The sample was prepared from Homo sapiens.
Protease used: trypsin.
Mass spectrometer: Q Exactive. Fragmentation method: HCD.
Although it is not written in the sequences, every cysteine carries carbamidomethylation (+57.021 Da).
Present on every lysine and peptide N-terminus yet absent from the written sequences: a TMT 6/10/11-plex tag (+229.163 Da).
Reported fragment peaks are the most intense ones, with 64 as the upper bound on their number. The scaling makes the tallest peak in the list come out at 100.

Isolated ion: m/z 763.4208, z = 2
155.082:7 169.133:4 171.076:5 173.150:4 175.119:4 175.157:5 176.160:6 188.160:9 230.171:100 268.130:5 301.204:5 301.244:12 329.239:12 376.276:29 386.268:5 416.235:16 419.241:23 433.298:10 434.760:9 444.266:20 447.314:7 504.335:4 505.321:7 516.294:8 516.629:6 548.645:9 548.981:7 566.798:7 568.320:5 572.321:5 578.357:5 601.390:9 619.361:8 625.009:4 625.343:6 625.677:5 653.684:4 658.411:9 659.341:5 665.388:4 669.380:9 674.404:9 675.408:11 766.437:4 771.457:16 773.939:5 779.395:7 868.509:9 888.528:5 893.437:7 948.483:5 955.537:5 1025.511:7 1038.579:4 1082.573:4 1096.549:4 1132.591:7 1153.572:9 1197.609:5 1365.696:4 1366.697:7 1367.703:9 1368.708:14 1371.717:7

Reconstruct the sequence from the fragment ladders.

The precursor at m/z 763.4208 with charge 2+ has a neutral mass of 1524.827 Da.

y series, read from the C-terminus, starting from water plus a proton (19.018):
y1 376.276: +357.258 = K(+229.16)
y2 447.314: +71.038 = A
y3 578.357: +131.043 = M
y4 665.388: +87.031 = S
y5 766.437: +101.049 = T
y ion 1082.573: +316.136 = possibly C(+57.02) + R (order not shown)
y ion 1197.609: +115.036 = D
Step from the last y ion to MH+: 328.23 = V with the terminal +229.16

Starting from a proton (1.007), the b series reads from the N-terminus:
b1 329.239: +328.232 = V with the terminal +229.16
b2 444.266: +115.027 = D
b3 572.321: +128.055 = Q
b ion 948.483: +376.162 = an unresolved gap
Remainder from the last b ion to MH+ minus water: 559.34 = an unresolved gap

Between the cleavages of b 572.321 and y 766.437, by the precursor mass: 188.08 = possibly S + T (order not shown)

From these steps alone: VDQ[188.08 Da]TSMAK.

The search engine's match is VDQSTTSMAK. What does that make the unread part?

- ST: calculated 188.080, observed 188.08
Calculated mass 1524.822 Da; observed 1524.827 Da.

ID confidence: 0.99
Marked peaks:
m/z 376.276: y1
m/z 447.314: y2
m/z 578.357: y3
m/z 665.388: y4
m/z 766.437: y5
m/z 1082.573: y8
m/z 1197.609: y9
m/z 329.239: b1
m/z 444.266: b2
m/z 572.321: b3
m/z 948.483: b7
m/z 301.244: a1
m/z 230.171: intact tag